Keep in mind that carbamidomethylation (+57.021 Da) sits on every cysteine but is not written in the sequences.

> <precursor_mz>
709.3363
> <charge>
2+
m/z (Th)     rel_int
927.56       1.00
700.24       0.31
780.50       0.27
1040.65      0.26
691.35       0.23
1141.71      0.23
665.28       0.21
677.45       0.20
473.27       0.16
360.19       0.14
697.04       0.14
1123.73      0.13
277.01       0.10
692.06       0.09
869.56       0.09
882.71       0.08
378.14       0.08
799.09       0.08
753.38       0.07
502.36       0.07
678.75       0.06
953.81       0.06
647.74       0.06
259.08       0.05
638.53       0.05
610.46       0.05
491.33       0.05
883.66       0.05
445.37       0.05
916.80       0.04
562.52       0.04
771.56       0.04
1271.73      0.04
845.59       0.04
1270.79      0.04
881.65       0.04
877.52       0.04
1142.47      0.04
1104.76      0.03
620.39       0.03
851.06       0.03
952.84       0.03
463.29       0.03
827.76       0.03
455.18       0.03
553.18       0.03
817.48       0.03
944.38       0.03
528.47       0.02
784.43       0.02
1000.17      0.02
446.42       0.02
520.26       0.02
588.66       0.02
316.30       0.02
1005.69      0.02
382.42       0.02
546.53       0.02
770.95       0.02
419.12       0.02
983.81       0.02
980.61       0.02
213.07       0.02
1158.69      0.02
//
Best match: M[+15.9949]ETIFDYNQIK
Confidence in the match: high, 99%
Modified residues: oxidation on M1; Formula: C63H96N14O21S; Theoretical neutral mass: 1416.6595 Da; Share of listed intensity explained: 61%; Bonds covered: 9 of 10
Ion assignments:
* 927.56 = y7
* 700.24 = p-H2O²⁺
* 780.50 = y6
* 1040.65 = y8
* 1141.71 = y9
* 665.28 = y5
* 473.27 = b4-H2O
* 360.19 = b3-H2O
* 1123.73 = y9-H2O
* 277.01 = b2
* 378.14 = b3
* 753.38 = b6
* 502.36 = y4
* 259.08 = b2-H2O
* 491.33 = b4
* 1271.73 = b10
* 1270.79 = y10
* 620.39 = b5-H2O
* 463.29 = a4
* 1158.69 = b9

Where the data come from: Organism(s): Staphylococcus aureus subsp. aureus str. Newman. Recorded for this sample: strain: Newman; material: cells; medium: chemically defined medium without methionine; treatment: methionine addition after methionine deprivation; dose: 10 mM methionine. The proteins underwent trypsin digestion. Fragment tolerance: 0.5 m/z.